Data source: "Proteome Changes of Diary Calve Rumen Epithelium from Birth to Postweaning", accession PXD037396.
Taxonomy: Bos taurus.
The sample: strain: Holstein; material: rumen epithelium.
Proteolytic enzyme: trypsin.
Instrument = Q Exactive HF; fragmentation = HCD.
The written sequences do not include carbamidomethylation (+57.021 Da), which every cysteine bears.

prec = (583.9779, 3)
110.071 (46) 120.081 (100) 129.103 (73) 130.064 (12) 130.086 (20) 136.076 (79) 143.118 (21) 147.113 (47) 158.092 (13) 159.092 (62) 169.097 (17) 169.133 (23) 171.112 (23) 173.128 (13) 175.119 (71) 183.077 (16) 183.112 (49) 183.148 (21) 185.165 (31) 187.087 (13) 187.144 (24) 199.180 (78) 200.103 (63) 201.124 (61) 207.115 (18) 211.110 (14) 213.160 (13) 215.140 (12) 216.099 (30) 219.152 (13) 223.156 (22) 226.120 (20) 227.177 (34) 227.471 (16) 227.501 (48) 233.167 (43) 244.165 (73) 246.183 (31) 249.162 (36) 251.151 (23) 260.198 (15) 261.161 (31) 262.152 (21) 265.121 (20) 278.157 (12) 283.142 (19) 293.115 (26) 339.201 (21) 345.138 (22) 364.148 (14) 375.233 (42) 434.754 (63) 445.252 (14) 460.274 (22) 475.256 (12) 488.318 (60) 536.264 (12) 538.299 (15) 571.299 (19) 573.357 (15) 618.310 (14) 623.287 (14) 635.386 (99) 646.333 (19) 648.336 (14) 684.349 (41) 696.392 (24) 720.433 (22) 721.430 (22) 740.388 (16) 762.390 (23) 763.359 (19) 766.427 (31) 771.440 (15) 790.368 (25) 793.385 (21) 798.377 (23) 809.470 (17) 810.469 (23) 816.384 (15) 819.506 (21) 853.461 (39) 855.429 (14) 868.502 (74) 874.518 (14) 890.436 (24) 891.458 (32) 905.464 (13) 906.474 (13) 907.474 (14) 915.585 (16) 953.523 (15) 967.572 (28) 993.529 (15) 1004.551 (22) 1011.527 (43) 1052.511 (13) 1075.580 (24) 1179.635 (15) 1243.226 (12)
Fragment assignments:
175.12: y(1)
262.15: y(2)
375.23: y(3)
488.32: y(4)
635.39: y(5)
766.43: y(6)
853.46: y(7)
1011.53: y(9)
1179.64: y(11)
762.39: y(14)(2+)
227.18: b(2)
571.30: b(5)
158.09: y(1)-17
993.53: y(9)-18
199.18: a(2)
226.12: int PAG
345.14: int SQE
120.08: imm F
Rank 1: IISQEPAGTSMFLLSR
Probability: 0.99
Chemical formula: C77H128N20O24S | Intensity explained: 26% | Backbone bonds with an ion: 10 of 15 | Residues whose order the peaks leave open: S3-E5, P6-A7, G8-T9
Apparently also in the isolation window: EVGVYEALKDDSWLK, charge 3, m/z 584.63; its peaks: y(1) 147.11, y(2) 260.20, y(5) 648.34, y(6) 763.36, y(7) 891.46, y(9) 1075.58